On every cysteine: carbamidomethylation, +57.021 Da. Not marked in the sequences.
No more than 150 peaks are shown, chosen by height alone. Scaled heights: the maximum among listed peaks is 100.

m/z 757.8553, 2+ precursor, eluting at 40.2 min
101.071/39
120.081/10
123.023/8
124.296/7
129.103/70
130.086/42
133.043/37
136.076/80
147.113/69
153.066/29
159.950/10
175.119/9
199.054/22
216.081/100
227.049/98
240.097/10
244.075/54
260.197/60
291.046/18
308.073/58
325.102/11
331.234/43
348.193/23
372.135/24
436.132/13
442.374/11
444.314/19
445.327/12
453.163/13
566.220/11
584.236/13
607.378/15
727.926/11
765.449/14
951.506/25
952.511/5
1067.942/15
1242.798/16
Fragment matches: 147.113: y1 +K | 260.197: y2 +L | 331.234: y3 +A | 444.314: y4 +L | 607.378: y5 +Y | 765.449: y7 +SA | 951.506: y9 +GE | 308.073: b2 +CM[Oxidation] | 436.132: b3 +Q | 129.103: y1-H2O | 130.086: y1-NH3 | 244.075: b2-CH4SO | 372.135: b3-CH4SO | 133.043: a1 | 348.193: int. AYL | 101.071: immonium Q | 136.076: immonium Y | 952.511: y9 M+1
Assignment: CM[Oxidation]QQGESAYLALK - 0.99
PTMs: oxidation on M2
Error: +3.7 ppm
Explained intensity: 61%
Cleavages seen: 9 of 12
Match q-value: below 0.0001
Measured neutral mass: 1513.696 Da
Stretches of unproven order: C1-M2, G5-E6, S7-A8

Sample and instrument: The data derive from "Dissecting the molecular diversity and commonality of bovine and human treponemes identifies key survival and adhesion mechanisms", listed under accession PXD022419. Experimental condition: material: cell pellet. The digesting enzyme was trypsin. For these measurements the instrument was Q Exactive.